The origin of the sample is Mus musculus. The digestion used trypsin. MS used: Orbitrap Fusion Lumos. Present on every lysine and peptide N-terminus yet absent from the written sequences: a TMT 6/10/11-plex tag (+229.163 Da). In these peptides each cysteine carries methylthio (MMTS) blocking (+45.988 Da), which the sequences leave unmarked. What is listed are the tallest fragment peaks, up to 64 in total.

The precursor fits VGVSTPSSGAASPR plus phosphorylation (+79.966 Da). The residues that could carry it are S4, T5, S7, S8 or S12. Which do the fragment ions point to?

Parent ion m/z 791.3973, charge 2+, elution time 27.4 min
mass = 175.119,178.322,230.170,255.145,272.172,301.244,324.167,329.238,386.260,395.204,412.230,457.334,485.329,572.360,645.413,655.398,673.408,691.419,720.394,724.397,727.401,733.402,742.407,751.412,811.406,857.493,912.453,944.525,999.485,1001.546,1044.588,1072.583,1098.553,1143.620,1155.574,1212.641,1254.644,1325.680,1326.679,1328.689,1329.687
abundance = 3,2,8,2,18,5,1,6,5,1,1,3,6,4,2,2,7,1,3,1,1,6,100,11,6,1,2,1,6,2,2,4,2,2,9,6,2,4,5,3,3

Assigned site S12: VGVSTPSSGAAS[Phospho]PR. What is seen for b9 at 1001.546, b10 at 1072.583 and b11 at 1143.620 fits S12 and does not fit S8. Evidence: b9 at 1001.546, b10 at 1072.583 and b11 at 1143.620. Fits S12. Does not fit S7. Localization to S12 is in line with b5 at 673.408, b9 at 1001.546 and b10 at 1072.583; localization to T5 is not.

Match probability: 99%
Ion assignments: y1 = 175.119 | intact tag = 230.170 | y2-NH3 = 255.145 | y2 = 272.172 | a1 = 301.244 | b1 = 329.238 | b2 = 386.260 | y4-H3PO4 = 412.230 | a3 = 457.334 | b3 = 485.329 | b4 = 572.360 | a5 = 645.413 | b5-H2O = 655.398 | b5 = 673.408 | parent-H3PO4 2+ = 742.407 | y9-H3PO4 = 811.406 | b7 = 857.493 | y10-H3PO4 = 912.453 | b8 = 944.525 | y11-H3PO4 = 999.485 | b9 = 1001.546 | a10 = 1044.588 | b10 = 1072.583 | y12-H3PO4 = 1098.553 | b11 = 1143.620 | y13-H3PO4 = 1155.574 | b12-H3PO4 = 1212.641